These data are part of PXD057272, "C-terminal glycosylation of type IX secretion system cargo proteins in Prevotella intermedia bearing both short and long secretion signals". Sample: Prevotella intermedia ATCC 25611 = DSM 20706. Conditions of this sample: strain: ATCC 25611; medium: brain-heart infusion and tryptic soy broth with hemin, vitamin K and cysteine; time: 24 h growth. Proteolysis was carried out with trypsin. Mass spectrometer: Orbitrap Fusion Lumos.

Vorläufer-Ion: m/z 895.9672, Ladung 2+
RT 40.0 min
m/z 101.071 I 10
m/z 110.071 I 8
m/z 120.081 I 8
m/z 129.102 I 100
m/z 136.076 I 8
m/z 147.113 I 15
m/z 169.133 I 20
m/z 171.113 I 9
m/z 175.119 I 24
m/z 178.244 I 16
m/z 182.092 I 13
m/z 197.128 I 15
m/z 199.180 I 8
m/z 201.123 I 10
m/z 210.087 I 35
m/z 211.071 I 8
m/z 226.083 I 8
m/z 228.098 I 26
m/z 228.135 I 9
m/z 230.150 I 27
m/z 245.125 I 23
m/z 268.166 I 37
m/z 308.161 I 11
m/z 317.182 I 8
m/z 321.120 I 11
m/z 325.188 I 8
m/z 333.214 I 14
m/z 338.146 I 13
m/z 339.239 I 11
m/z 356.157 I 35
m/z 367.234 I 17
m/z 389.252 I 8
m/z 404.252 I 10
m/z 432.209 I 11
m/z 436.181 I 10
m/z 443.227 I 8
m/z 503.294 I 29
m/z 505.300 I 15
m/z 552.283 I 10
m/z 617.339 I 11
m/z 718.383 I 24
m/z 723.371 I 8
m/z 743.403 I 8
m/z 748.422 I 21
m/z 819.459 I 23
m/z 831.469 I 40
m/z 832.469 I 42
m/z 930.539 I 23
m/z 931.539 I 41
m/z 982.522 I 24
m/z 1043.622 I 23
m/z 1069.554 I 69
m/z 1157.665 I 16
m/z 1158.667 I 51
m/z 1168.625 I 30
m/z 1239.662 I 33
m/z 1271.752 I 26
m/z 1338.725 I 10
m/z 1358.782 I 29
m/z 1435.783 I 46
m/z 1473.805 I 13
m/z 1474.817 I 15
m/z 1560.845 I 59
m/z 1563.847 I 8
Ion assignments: y1 +K at 147.113, y3 +SV at 333.214, y4 +A at 404.252, y5 +T at 505.300, y8 +GSV at 748.422, y9 +A at 819.459, y10 +Y at 982.522, y11 +S at 1069.554, y12 +V at 1168.625, y13 +A at 1239.662, y14 +V at 1338.725, y15 +P at 1435.783, y16 +Q at 1563.847, b2 +[Acetyl]-AN at 228.098, b3 +Q at 356.157, b5 +PV at 552.283, y1-H2O at 129.102, b2-H2O at 210.087, b2-NH3 at 211.071, b3-H2O at 338.146, b4-NH3 at 436.181, PVA internal at 268.166, QPV internal at 325.188, PVAV internal at 367.234, immonium Q at 101.071, immonium Y at 136.076
First choice: [Acetyl]-ANQPVAVSYAGSVTASVK (0.55)
Observed mass: 1789.920 Da